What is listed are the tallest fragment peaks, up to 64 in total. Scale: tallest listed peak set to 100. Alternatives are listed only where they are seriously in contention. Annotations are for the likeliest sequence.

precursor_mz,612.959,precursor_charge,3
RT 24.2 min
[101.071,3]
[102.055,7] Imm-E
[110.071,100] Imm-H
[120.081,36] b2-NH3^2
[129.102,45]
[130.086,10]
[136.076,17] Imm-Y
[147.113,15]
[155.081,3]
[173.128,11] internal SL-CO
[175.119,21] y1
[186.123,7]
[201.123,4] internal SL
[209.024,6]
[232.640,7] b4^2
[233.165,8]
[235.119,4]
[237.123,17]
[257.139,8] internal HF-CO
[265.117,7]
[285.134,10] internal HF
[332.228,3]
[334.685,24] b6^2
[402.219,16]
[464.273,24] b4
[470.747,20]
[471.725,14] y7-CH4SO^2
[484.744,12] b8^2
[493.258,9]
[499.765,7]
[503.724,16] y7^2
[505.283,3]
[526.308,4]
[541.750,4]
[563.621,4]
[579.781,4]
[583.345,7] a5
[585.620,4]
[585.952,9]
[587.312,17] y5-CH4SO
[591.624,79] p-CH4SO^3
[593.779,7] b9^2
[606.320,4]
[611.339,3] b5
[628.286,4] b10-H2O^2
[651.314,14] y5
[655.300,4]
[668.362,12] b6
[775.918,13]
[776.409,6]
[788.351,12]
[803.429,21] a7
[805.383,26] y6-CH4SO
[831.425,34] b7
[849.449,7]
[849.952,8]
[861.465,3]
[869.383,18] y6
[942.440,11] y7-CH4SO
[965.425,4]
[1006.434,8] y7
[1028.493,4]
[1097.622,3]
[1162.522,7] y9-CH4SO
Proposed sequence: RVAHFGYHW(diox)SLM(ox)ER (0.90)
Modified residues: dioxidation on W9 and oxidation on M12 | Calculated monoisotopic mass: 1835.8526 Da | Share of listed intensity explained: 68% | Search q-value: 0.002 | Protein: NADH dehydrogenase [ubiquinone] 1 alpha subcomplex subunit 1 (NDUFA1, O15239) | Residues: 37-50 | Species: Homo sapiens

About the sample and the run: Species of origin: Homo sapiens. Proteins were subjected to digestion with trypsin. Instrument = Q Exactive; fragmentation = HCD.